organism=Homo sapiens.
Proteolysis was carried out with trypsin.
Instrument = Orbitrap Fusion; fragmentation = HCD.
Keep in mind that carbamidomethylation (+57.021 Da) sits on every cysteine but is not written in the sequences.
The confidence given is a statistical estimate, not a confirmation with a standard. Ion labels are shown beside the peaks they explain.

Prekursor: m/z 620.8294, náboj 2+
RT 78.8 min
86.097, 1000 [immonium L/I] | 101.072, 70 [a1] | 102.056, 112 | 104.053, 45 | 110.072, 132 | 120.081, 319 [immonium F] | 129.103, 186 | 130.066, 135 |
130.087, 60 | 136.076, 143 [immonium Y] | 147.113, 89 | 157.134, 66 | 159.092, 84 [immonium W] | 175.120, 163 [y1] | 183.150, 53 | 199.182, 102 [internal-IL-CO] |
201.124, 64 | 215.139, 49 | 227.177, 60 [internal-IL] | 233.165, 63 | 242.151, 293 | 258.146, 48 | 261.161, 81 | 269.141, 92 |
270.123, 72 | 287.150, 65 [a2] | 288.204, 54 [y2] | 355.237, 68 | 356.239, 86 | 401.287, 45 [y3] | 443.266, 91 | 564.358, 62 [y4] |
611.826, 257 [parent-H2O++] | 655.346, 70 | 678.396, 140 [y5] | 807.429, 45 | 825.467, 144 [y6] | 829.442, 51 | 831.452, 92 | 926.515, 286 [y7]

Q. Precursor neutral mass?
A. 1239.644 Da, the result of (m/z minus 1.00728) times 2.

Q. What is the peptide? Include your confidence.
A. QWTFNYILR
Confidence in the match: firm

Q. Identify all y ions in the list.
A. y1, y2, y3, y4, y5, y6 and y7.

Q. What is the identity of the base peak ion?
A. The identity of the m/z 86.097 peak is immonium L/I: the immonium ion of leucine or isoleucine.

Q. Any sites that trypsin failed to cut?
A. None were missed.

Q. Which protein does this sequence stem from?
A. Rab-like protein 6 (RABL6, Q3YEC7), residues 152 to 160.